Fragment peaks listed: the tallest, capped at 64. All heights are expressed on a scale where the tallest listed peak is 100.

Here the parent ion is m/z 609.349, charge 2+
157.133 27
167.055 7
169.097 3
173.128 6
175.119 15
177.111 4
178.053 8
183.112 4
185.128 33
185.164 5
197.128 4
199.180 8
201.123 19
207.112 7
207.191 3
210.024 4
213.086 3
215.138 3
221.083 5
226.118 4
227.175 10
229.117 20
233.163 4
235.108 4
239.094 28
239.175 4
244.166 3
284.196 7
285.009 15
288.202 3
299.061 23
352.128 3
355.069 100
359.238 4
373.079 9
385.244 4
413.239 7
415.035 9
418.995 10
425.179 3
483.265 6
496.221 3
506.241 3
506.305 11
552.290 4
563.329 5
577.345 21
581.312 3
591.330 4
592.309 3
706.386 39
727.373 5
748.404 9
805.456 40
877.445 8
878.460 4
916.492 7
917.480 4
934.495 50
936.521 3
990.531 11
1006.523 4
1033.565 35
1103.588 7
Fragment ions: 175.12 = y1, 288.20 = y2, 359.24 = y3, 506.31 = y4, 577.35 = y5, 706.39 = y6, 805.46 = y7, 934.50 = y8, 1033.57 = y9, 185.13 = b2, 284.20 = b3, 413.24 = b4, 916.49 = y8-H2O, 157.13 = a2, 385.24 = a4, 201.12 = internal VE-CO, 229.12 = internal VE
Peptide call: ALVEVEAFALR
Probability: 99%
Formula: C56H92N14O16; Explained intensity: 47%; Cleavages seen: 9 of 10; Measured neutral mass: 1216.683 Da

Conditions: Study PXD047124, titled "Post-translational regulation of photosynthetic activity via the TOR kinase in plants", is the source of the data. Organism: Nicotiana benthamiana. The protease used was trypsin. The instrument was Q Exactive, and the fragmentation method was HCD.